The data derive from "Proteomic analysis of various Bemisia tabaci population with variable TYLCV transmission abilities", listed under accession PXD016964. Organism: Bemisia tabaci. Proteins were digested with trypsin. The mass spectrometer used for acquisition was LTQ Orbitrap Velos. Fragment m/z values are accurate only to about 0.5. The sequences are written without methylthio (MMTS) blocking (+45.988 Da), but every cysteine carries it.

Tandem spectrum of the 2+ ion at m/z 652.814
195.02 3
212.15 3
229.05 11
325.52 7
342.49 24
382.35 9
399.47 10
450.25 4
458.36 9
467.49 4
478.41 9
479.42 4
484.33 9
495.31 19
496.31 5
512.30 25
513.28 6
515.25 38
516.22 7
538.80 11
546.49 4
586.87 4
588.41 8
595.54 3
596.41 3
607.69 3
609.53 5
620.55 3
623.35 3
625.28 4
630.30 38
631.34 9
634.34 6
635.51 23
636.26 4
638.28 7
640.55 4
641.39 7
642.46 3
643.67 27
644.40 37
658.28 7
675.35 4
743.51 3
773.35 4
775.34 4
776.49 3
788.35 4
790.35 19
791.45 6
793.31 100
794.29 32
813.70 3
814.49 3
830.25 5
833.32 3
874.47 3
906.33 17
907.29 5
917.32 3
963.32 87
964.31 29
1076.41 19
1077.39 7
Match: NNLGIYDGPEGR
Conf.: very high, 99%
Other possibilities: none close
Theoretical neutral mass: 1303.6157 Da | Explained intensity: 73% | Protein's organism: Bemisia tabaci | Measured neutral mass: 1303.613 Da
Peak assignments: b2-NH3 = 212.15, b2 = 229.05, b4-NH3 = 382.35, b4 = 399.47, y4 = 458.36, a5 = 484.33, b5-NH3 = 495.31, b5-NH3 13C = 496.31, b5 = 512.30, b5 13C = 513.28, y5 = 515.25, y5 13C = 516.22, y10^2 = 538.80, y6 = 630.30, y6 13C = 631.34, precursor-H2O^2 = 643.67, b6-NH3 = 658.28, b6 = 675.35, b7-NH3 = 773.35, y7-H2O = 775.34, b7 = 790.35, b7 13C = 791.45, y7 = 793.31, y7 13C = 794.29, y8 = 906.33, y8 13C = 907.29, y9 = 963.32, y9 13C = 964.31, y10 = 1076.41, y10 13C = 1077.39